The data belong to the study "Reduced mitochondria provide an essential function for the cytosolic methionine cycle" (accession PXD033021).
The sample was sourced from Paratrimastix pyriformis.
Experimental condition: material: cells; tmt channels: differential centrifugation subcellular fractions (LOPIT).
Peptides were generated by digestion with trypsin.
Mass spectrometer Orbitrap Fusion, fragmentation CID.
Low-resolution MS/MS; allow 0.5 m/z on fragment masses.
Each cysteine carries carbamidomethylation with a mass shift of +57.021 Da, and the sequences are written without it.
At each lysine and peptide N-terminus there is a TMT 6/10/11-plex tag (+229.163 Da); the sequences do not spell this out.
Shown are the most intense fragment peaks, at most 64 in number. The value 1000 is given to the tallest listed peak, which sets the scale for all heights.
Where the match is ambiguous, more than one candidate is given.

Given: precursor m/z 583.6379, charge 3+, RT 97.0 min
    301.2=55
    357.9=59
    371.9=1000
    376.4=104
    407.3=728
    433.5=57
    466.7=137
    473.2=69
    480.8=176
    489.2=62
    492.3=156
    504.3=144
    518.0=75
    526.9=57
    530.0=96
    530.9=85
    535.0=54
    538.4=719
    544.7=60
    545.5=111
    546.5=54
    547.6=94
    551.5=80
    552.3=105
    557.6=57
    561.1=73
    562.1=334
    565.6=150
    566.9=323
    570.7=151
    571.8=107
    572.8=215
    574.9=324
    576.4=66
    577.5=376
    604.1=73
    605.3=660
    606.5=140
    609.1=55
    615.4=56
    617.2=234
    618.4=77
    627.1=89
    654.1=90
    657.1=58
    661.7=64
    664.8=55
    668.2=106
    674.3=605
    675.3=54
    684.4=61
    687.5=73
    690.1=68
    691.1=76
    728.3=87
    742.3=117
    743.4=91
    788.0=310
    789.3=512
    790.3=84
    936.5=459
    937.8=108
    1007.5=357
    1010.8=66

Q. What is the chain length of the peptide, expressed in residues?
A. It contains 13 residues.

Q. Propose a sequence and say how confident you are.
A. YVIHAFDGPVMDR
Posterior probability: 99%

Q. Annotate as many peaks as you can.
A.
- b4^2, 371.9
- b5^2, 407.3
- b6^2, 480.8
- b2, 492.3
- y9^2, 504.3
- b7^2, 538.4
- b8^2, 566.9
- y10^2, 572.8
- b3, 605.3
- b3+i, 606.5
- b9^2, 615.4
- y5, 617.2
- y5+i, 618.4
- b10^2, 664.8
- y6, 674.3
- y6+i, 675.3
- b4, 742.3
- b12^2, 788.0
- y7, 789.3
- y7+i, 790.3
- y8, 936.5
- y9, 1007.5

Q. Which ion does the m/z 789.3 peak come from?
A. For m/z 789.3, the assignment is y7: the last 7 residues (DGPVMDR), charge 1+.

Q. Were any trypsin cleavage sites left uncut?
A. It has none.